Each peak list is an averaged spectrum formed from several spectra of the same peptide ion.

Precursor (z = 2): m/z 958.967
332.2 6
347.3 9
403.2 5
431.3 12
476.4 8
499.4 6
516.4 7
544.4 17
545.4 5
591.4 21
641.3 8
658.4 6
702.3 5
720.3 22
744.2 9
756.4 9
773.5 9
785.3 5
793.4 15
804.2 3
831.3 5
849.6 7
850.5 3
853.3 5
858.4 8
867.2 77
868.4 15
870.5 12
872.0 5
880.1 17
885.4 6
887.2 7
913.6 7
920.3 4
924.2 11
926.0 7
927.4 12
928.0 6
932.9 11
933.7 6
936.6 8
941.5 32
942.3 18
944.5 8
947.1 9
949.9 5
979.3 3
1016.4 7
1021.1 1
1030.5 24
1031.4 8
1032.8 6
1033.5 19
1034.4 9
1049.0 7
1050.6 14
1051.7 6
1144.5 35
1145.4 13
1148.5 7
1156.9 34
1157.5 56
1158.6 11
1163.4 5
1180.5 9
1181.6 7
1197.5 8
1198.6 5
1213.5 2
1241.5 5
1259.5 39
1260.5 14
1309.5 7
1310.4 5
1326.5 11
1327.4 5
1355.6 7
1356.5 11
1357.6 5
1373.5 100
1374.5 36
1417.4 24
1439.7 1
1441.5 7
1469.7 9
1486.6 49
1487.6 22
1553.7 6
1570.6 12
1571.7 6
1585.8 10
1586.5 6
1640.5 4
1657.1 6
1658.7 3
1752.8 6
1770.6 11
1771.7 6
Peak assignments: 347.3 y3 +SLK; 476.4 y4 +E; 591.4 y5 +D; 720.3 y6 +E; 1030.5 y8 +YF; 1144.5 y9 +N; 1259.5 y10 +D; 1373.5 y11 +N; 1486.6 y12 +L; 744.2 y12++; 1585.8 y13 +V; 793.4 y13++; 332.2 b3 +ALF; 431.3 b4 +V; 544.4 b5 +L; 658.4 b6 +N; 773.5 b7 +D; 1050.6 b9 +NY; 1197.5 b10 +F; 1326.5 b11 +E; 1441.5 b12 +D; 1570.6 b13 +E; 1770.6 b15 +SL; 702.3 y6-H2O; 1241.5 y10-H2O; 1355.6 y11-H2O; 1356.5 y11-NH3; 1469.7 y12-NH3; 641.3 b6-NH3; 756.4 b7-NH3; 870.5 b8-NH3; 1033.5 b9-NH3; 1180.5 b10-NH3; 1309.5 b11-NH3; 1553.7 b13-NH3; 1752.8 b15-H2O; 403.2 a4; 516.4 a5; 867.2 y7 or y14++; 949.9 precursor-H2O++; 545.4 b5 isotope; 1031.4 y8 isotope; 1034.4 b9-NH3 isotope; 1051.7 b9 isotope; 1145.4 y9 isotope; 1181.6 b10-NH3 isotope; 1198.6 b10 isotope; 1260.5 y10 isotope; 1310.4 b11-NH3 isotope; 1327.4 b11 isotope; 1357.6 y11-NH3 isotope; 1374.5 y11 isotope; 1487.6 y12 isotope; 1571.7 b13 isotope; 1771.7 b15 isotope
Peptide call: ALFVLNDNYFEDESLK
P(correct): 99%
Modified residues: none; Formula: C88H129N19O29; Backbone bonds with an ion: 12 of 15; Source protein: Large ribosomal subunit protein uL4m (yml6, O74801); Protein positions: 161-176; Order taken from the database: A1-F3, S14-L15

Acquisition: Sample origin: Schizosaccharomyces pombe. Fragmentation was done with CID. MS2 resolution: low (0.5 m/z tolerance).